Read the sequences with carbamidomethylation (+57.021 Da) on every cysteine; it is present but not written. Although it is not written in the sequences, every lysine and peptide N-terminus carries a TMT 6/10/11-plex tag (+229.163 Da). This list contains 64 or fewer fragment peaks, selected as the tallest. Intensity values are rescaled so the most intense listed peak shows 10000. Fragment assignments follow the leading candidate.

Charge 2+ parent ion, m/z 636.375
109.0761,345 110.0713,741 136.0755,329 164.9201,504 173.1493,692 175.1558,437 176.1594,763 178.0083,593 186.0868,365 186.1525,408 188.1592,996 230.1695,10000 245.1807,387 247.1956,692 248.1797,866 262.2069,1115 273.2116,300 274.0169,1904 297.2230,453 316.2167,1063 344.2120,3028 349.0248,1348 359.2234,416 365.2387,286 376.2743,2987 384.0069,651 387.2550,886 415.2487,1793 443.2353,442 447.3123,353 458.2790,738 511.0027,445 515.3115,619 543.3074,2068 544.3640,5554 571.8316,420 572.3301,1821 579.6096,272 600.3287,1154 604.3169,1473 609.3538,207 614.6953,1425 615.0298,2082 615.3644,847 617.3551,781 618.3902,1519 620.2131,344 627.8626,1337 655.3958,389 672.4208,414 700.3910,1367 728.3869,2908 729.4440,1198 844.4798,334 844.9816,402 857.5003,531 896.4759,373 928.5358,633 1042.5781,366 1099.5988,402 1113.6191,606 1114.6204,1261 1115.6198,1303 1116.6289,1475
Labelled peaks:
  376.27 y1+
  447.31 y2+
  544.36 y3+
  672.42 y4+
  729.44 y5+
  857.50 y6+
  928.54 y7+
  344.21 b1+
  415.25 b2+
  543.31 b3+
  600.33 b4+
  728.39 b5+
  896.48 b7+
  655.40 y4-NH3+
  316.22 a1+
  387.26 a2+
  515.31 a3+
  572.33 a4+
  700.39 a5+
  627.86 parent-NH3++
  230.17 whole tag
Proposed sequence: NAQGQPAK - 99%
Share of listed intensity explained: 56% | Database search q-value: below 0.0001 | Protein: Chromodomain-helicase-DNA-binding protein 8 (Chd8, Q09XV5) | Protein positions: 329-336 | Species: Mus musculus | Observed mass: 1270.735 Da | Order taken from the database: none

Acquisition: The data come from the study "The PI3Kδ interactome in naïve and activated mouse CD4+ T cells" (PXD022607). Organism(s): Mus musculus. Conditions of this sample: material: CD4+ T cell blasts; extract: streptavidin affinity purification; mixed: p110δ-AviTag vs control pull-down, unstimulated vs TCR-stimulated. Protease: trypsin. The measurements used Q Exactive Plus as the mass spectrometer and HCD for fragmentation.